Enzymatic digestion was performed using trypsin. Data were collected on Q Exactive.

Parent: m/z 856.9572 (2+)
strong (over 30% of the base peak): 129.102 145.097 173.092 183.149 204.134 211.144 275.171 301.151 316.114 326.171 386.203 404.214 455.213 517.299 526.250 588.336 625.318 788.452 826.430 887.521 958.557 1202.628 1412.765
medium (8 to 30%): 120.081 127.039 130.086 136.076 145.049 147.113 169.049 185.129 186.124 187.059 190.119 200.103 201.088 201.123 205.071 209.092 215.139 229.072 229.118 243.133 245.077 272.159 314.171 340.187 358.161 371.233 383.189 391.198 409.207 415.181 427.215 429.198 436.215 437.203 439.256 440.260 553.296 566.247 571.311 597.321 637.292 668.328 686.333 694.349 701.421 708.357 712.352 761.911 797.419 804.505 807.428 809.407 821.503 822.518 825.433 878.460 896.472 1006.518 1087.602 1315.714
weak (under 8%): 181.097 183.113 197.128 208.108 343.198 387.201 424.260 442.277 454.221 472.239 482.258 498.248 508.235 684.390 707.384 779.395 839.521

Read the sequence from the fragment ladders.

A precursor at m/z 856.9572 with charge 2+ means a neutral mass of 1711.900 Da.

Series: y; read from: C-terminus; start: water plus a proton (19.018):
y1 147.113: +128.095 = K
y2 204.134: +57.021 = G
y3 275.171: +71.037 = A
y4 404.214: +129.043 = E
y5 517.299: +113.085 = L/I
y6 588.336: +71.037 = A
y7 701.421: +113.085 = L/I
y8 788.452: +87.031 = S
y9 887.521: +99.069 = V
y10 958.557: +71.036 = A
y11 1087.602: +129.045 = E
y12 1202.628: +115.026 = D
y13 1315.714: +113.086 = L/I
y14 1412.765: +97.051 = P
From the final y ion to the full peptide (MH+): 300.14 = a gap that fits H + Y, or N + W (order open)

b series from the N-terminal end, starting value H+ (1.007):
b2 173.092: +172.085 = a gap that fits A + T (order open)
b3 301.151: +128.059 = Q

Putting the steps together: <gap 172.085>QPLDEAVSLALEAGK. This is not a full sequence. Leu and Ile weigh the same, so both are written L.

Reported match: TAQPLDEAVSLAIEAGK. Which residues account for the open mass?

- TA: calculated 172.085, observed 172.085
Peptide mass: 1711.899 Da (calculated).

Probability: 99%
Peak assignments: 147.113 [y1+] | 204.134 [y2+] | 275.171 [y3+] | 404.214 [y4+] | 517.299 [y5+] | 588.336 [y6+] | 701.421 [y7+] | 788.452 [y8+] | 887.521 [y9+] | 958.557 [y10+] | 1087.602 [y11+] | 1202.628 [y12+] | 1315.714 [y13+] | 1412.765 [y14+] | 173.092 [b2+] | 301.151 [b3+] | 129.102 [y1-H2O+] | 130.086 [y1-NH3+] | 186.124 [y2-H2O+] | 386.203 [y4-H2O+] | 571.311 [y6-NH3+] | 684.390 [y7-NH3+] | 761.911 [y15-H2O++] | 145.097 [a2+] | 272.159 [internal SLA] | 314.171 [internal AIE] | 316.114 [internal DEA] | 326.171 [internal PLD] | 358.161 [internal LDE] | 415.181 [internal DEAV] | 429.198 [internal LDEA] | 455.213 [internal PLDE] | 526.250 [internal PLDEA] | 625.318 [internal PLDEAV]